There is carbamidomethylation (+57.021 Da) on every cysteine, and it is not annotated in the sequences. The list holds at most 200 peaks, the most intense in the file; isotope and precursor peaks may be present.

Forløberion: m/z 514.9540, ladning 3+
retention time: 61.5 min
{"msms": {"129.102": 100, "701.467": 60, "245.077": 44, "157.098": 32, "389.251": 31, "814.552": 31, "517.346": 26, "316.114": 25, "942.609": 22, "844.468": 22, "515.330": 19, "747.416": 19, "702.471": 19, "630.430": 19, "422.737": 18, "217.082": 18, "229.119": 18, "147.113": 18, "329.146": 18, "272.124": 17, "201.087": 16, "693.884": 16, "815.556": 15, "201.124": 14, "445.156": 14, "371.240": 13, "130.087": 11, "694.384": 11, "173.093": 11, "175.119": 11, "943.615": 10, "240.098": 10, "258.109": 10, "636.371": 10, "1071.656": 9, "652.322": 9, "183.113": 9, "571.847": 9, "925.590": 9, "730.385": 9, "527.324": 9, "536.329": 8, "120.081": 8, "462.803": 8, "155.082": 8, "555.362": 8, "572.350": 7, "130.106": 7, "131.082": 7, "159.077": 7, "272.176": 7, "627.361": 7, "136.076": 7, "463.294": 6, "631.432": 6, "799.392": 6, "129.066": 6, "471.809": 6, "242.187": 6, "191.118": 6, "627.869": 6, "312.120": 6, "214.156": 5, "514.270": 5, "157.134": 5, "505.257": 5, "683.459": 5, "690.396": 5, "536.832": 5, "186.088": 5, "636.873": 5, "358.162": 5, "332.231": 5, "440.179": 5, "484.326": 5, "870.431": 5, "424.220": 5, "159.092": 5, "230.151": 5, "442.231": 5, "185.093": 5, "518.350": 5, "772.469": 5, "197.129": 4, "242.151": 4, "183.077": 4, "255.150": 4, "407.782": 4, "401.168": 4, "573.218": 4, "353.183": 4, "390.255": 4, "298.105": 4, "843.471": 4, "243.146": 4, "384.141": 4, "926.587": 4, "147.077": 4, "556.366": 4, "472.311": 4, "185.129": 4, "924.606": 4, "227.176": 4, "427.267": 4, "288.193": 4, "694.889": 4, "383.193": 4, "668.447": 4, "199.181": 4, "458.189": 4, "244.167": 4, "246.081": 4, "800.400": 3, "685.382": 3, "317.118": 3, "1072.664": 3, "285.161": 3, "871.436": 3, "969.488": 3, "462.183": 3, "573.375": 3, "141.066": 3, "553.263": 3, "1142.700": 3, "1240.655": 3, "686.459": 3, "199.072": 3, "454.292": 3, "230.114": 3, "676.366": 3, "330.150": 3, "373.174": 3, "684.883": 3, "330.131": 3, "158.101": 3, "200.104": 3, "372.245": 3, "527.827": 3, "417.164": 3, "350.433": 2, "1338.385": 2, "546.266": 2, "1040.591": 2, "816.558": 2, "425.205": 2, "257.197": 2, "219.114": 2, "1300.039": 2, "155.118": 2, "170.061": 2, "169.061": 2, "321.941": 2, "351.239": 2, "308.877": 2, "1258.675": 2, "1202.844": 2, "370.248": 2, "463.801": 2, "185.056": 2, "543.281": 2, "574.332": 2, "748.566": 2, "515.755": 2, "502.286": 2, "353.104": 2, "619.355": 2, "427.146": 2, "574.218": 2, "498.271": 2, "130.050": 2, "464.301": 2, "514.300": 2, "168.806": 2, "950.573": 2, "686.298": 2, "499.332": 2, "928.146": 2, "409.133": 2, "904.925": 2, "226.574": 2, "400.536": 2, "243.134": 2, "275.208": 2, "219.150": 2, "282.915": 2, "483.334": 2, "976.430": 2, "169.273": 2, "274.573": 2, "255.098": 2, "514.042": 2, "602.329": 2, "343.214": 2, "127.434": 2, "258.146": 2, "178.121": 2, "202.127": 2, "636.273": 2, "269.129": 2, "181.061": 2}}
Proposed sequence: (carb)-LDEAEQLALKGGKK, 0.50; (carb)-LDEAEQIALKGGKK, 0.50
Marked peaks for the leading candidate:
* 129.10 = a1+
* 701.47 = y7+
* 245.08 = int. DE
* 157.10 = b1+
* 389.25 = y4+
* 814.55 = y8+
* 517.35 = y5+
* 316.11 = int. DEA
* 942.61 = y9+
* 702.47 = y7+ M+1
* 630.43 = y6+
* 217.08 = int. DE-CO
* 147.11 = y1+
* 329.15 = int. AEQ
* 272.12 = b2+
* 201.09 = int. EA
* 693.88 = y13++
* 815.56 = y8+ M+1
* 445.16 = int. DEAE
* 371.24 = y4-H2O+
* 130.09 = y1-NH3+
* 694.38 = y13++ M+1
* 173.09 = int. EA-CO
* 943.62 = y9+ M+1
* 240.10 = int. EQ-H2O
* 258.11 = int. EQ
* 636.37 = y12++
* 1071.66 = y10+
* 571.85 = y11++
* 925.59 = y9-NH3+
* 527.32 = y10-H2O++
* 536.33 = y10++
* 572.35 = y11++ M+1
* 130.11 = a1+ M+1
* 627.36 = y12-H2O++
* 463.29 = y9-NH3++
* 631.43 = y6+ M+1
* 471.81 = y9++
* 242.19 = int. LK
* 312.12 = int. EAE-H2O
* 214.16 = int. QL-CO
* 157.13 = int. LA-CO
* 536.83 = y10++ M+1
* 636.87 = y12++ M+1
* 332.23 = y3+
* 442.23 = int. AEQL
* 518.35 = y5+ M+1
* 242.15 = int. QL
* 183.08 = int. EA-H2O
* 407.78 = y8++
* 401.17 = b3+
* 390.26 = y4+ M+1
* 298.11 = int. DEA-H2O
* 243.15 = int. KGG
* 926.59 = y9-NH3+ M+1
* 472.31 = y9++ M+1
* 185.13 = int. LA
* 694.89 = y13++ M+2
* 458.19 = int. EAEQ
* 246.08 = int. DE M+1
* 685.38 = y13-H2O++ M+1
* 317.12 = int. DEA M+1
* 1072.66 = y10+ M+1
* 1142.70 = y11+
* 230.11 = int. EQ-CO
* 330.15 = int. AEQ M+1
* 373.17 = a3+
* 684.88 = y13-H2O++
* 330.13 = int. EAE
* 158.10 = b1+ M+1
* 372.25 = y4-H2O+ M+1
* 527.83 = y10-H2O++ M+1
* 816.56 = y8+ M+2
* 257.20 = y2-H2O+
* 351.24 = y7++
* 370.25 = int. ALKG
* 275.21 = y2+

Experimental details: Biological source: Homo sapiens. Conditions of this sample: clinical group: histologically normal; time: fetal; material: heart; extract: basic reversed-phase peptide fractionation; method: basic reversed-phase fractionation, LTQ Orbitrap Elite; fraction: 23. The digestion used trypsin. Fragmentation type: HCD.